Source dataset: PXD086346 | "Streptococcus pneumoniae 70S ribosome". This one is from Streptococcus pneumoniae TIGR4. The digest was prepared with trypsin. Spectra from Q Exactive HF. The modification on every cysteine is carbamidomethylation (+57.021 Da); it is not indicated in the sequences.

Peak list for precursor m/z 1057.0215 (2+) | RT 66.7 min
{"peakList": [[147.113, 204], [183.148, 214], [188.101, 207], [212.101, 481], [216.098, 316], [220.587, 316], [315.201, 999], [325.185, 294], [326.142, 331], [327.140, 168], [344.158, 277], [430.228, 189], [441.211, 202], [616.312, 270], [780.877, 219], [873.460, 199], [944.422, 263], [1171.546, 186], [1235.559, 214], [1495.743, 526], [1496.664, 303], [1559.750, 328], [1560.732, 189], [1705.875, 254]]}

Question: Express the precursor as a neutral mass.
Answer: Multiplying (m/z − 1.00728) by 2 gives a neutral mass of 2112.028 Da.

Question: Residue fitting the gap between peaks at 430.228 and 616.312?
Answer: The gap is 186.084, which matches tryptophan (W), residue mass 186.079.

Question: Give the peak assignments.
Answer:
147.113: y1 +K
315.201: y3 +PA
430.228: y4 +D
616.312: y5 +W
873.460: y8 +SAV
1235.559: y11 +SQM[+15.9949]
1559.750: y14 +PNI
216.098: b2 +NT
344.158: b3 +Q
441.211: b4 +P
326.142: b3-H2O
188.101: a2
325.185: int(LPN)

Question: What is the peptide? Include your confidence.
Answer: NTQPLPNISQM[+15.9949]SAVWDPAK
Posterior probability: 0.99

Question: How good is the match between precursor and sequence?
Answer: m/z calculated: 1057.0228. Resulting error: -1.2 ppm.

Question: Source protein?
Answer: Maltooligosaccharide ABC transporter solute-binding lipoprotein (malX, P59213), residues 371 to 389.